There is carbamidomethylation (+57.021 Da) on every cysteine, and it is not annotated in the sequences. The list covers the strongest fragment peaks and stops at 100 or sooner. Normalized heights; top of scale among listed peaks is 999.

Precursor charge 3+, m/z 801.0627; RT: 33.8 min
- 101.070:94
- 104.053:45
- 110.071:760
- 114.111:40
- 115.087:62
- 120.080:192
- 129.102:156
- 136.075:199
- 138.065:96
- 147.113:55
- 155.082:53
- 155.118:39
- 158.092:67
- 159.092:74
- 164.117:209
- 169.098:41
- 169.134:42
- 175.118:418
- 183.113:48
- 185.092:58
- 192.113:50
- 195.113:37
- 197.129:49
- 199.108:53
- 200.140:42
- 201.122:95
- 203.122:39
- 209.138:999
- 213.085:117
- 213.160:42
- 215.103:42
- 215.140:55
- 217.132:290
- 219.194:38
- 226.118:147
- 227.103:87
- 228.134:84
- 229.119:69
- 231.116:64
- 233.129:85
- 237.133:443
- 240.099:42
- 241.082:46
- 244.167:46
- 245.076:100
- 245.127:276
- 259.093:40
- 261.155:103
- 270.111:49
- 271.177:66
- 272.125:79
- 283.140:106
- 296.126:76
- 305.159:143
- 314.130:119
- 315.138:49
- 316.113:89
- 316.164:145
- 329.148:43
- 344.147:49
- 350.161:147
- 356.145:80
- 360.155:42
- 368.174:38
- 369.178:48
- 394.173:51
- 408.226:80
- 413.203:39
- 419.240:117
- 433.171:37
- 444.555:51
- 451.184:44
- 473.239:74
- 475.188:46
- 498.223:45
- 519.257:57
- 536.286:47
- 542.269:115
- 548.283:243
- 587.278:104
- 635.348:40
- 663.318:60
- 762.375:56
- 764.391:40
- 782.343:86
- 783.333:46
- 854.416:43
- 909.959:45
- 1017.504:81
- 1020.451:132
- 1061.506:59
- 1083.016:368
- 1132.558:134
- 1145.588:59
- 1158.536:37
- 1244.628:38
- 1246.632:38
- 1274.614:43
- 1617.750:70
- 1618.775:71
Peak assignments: 147.113 y1; 261.155 y2; 408.226 y3; 536.286 y4; 635.348 y5; 764.391 y6; 1274.614 y11; 272.125 b3; 369.178 b4; 587.278 b6; 519.257 y4-NH3; 129.102 a2; 101.070 imm. Q; 120.080 imm. F
Sequence: VGDPFAPDTVQGPQIDEVQFNK
Posterior probability: 0.90
Molecular formula: C107H161N27O36 | Monoisotopic mass: 2400.1598 Da | Intensity explained: 11% | Bonds covered: 10 of 21 | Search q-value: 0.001 | Measured neutral mass: 2400.166 Da | Order taken from the database: V1-D3, F5-A6, P7-Q11, G12-D16

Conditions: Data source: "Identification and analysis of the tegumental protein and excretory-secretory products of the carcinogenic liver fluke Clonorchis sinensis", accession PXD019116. The study's record names Rattus norvegicus and Clonorchis sinensis. Proteome characterisation of adult Clonorchis sinensis liver flukes, a carcinogenic parasite, to find excretory-secretory products, tegument proteins and outer surface proteins. Three fractions were each analysed once: 6-h culture supernatant, sequentially extracted tegument, and surface-biotinylated proteins purified by streptavidin. Conditions of this sample: time: adult stage. Peptides were produced with trypsin as the protease. The instrument in this experiment was LTQ Orbitrap Elite.